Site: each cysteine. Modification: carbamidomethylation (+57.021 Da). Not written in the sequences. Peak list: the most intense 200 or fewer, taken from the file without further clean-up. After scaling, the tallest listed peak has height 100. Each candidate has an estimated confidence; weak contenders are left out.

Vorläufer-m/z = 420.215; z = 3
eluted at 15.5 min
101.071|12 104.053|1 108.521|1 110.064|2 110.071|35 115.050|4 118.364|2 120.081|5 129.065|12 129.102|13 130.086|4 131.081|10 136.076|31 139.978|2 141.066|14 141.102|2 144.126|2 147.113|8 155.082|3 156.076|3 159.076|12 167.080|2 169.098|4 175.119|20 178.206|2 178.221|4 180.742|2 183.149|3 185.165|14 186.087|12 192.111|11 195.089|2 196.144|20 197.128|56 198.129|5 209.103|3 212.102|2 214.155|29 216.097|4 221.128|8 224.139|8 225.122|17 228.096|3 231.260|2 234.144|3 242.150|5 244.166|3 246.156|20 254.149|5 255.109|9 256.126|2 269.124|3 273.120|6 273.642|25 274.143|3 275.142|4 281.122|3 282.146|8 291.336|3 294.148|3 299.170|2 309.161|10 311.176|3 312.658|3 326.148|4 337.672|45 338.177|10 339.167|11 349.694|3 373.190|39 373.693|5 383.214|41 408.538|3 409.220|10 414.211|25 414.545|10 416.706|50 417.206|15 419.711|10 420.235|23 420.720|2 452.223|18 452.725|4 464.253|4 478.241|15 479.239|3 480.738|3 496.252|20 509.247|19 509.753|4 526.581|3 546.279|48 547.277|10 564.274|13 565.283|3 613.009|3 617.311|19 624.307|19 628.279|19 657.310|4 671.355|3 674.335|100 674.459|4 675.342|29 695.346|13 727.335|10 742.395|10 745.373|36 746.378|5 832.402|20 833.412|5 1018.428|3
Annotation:
  175.119 y1
  246.156 y2
  383.214 y3
  192.111 y3++
  546.279 y4
  273.642 y4++
  617.311 y5
  309.161 y5++
  674.335 y6
  337.672 y6++
  745.373 y7
  373.190 y7++
  832.402 y8
  416.706 y8++
  452.223 y9++
  480.738 y10++
  509.247 y11++
  242.150 b2
  299.170 b3
  657.310 y6-NH3
  224.139 b2-H2O
  225.122 b2-NH3
  282.146 b3-NH3
  338.177 b4-H2O
  339.167 b4-NH3
  409.220 b5-H2O
  496.252 b6-H2O
  624.307 b8-H2O
  695.346 b9-H2O
  101.071 a1
  214.155 a2
  414.211 precursor-H2O+++
  115.050 int(GG)
  129.065 int(GA)
  131.081 int(AS-CO)
  141.066 int(AS-H2O)
  159.076 int(AS)
  186.087 int(GGA)
  209.103 int(HA)
  216.097 int(GAS)
  273.120 int(GGAS)
  110.071 imm H
  136.076 imm Y
  274.143 y4++ M+1
  373.693 y7++ M+1
  414.545 precursor-H2O+++ M+1
  417.206 y8++ M+1
  452.725 y9++ M+1
  509.753 y11++ M+1
  547.277 y4 M+1
  675.342 y6 M+1
  746.378 y7 M+1
  833.412 y8 M+1
Ranked matches: {"QLGGASAGAYHAR": "very strong, 99%"}
Molecular formula: C53H83N19O17 | Theoretical neutral mass: 1257.6214 Da | Intensity explained: 72% | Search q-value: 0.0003 | Observed mass: 1257.623 Da | Stretches of unproven order: Q1-L2

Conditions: Sample details: run type: standard; material: synthetic tryptic peptide pool. Instrument: Orbitrap Fusion ETD (fragmentation by HCD). Origin: chemical peptide synthesis.